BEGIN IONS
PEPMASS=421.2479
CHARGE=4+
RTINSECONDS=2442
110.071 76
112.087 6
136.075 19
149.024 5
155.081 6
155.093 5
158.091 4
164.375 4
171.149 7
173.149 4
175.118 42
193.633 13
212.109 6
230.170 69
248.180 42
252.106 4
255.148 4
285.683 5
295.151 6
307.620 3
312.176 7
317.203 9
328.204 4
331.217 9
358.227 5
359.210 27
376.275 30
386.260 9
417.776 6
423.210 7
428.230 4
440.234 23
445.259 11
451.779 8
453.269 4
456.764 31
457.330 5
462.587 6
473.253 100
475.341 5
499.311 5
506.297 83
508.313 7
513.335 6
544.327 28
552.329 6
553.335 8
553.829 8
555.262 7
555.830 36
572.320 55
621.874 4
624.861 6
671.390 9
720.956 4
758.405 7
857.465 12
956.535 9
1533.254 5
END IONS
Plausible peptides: {"[+229.1629]-ENVVVK[+229.1629]DQHR": "secure"}
Elemental formula: C67[13C]8H126N20[15N]2O21
Calculated mass: 1680.9677 Da
Share of listed intensity explained: 69%
Bonds covered: 9 of 9
Order taken from the database: none
Assignments:
175.118,y1 +R
312.176,y2 +H
440.234,y3 +Q
555.262,y4 +D
456.764,y5^2+ +K[+229.1629]
506.297,y6^2+ +V
555.830,y7^2+ +V
359.210,b1 +[+229.1629]-E
473.253,b2 +N
572.320,b3 +V
671.390,b4 +V
621.874,b7^2+ +VK[+229.1629]D
158.091,y1-NH3
295.151,y2-NH3
423.210,y3-NH3
212.109,y3-NH3^2+
331.217,a1
445.259,a2
544.327,a3
457.330,int. VK[+229.1629]
110.071,immonium H
112.087,immonium R-NH3
230.170,tag ion

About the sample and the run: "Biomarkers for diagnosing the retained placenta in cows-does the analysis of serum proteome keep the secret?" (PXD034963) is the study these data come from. The specimen is from Bos taurus. Experimental condition: material: serum; time: 12-24 h after calving; mixed groups: retained placenta and physiologic puerperium samples plus pooled internal standard. Digest: trypsin. The peptides were measured on Q Exactive.